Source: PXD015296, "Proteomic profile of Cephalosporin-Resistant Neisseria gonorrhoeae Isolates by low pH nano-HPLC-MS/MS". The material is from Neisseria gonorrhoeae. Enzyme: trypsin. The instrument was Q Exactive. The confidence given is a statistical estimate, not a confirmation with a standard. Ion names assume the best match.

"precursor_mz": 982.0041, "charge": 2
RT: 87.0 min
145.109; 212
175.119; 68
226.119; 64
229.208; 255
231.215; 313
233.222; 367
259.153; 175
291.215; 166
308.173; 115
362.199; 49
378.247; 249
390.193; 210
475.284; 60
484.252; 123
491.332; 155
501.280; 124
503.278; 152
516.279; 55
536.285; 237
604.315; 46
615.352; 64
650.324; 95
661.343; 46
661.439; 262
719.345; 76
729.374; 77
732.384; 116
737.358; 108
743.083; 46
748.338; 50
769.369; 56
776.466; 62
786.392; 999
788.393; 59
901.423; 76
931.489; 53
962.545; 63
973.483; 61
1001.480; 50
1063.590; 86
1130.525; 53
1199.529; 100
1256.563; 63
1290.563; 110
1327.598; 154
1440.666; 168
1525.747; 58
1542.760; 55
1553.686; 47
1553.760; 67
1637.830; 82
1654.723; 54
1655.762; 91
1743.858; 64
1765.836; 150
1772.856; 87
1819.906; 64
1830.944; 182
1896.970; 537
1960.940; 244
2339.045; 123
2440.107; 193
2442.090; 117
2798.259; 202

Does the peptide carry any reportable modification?
Yes, the peptide carries an iTRAQ 4-plex tag on the N-terminus and an iTRAQ 4-plex tag on K14.

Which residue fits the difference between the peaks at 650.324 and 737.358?
Taking the difference yields 87.034, in agreement with serine (S), residue mass 87.032.

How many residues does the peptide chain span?
Number of residues: 14.

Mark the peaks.
y5 at 661.439; y2 at 378.247; b3 at 536.285; intact tag at 145.109; y1 at 291.215; y3 at 491.332; b1 at 308.173; b5 at 737.358; b4 at 650.324; b13-NH3 at 1655.762; y8 at 1063.590; y13-H2O at 1637.830; b5-H2O at 719.345; y7 at 962.545; y6 at 776.466; precursor-NH3²⁺ at 973.483; y12-NH3 at 1525.747; y12 at 1542.760; b7 at 1001.480

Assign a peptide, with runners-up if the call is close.
1. [+144.1021]-YLDNSYTWDGLLSK[+144.1021] (firm, 99%)

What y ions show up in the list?
y1, y2, y3, y5, y6, y7, y8 and y12.

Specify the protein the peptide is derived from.
SIR2 family protein (E8M63_10625, A0AAX2TMM9), residues 65 to 78 (not unique: other genes encoding it, 1).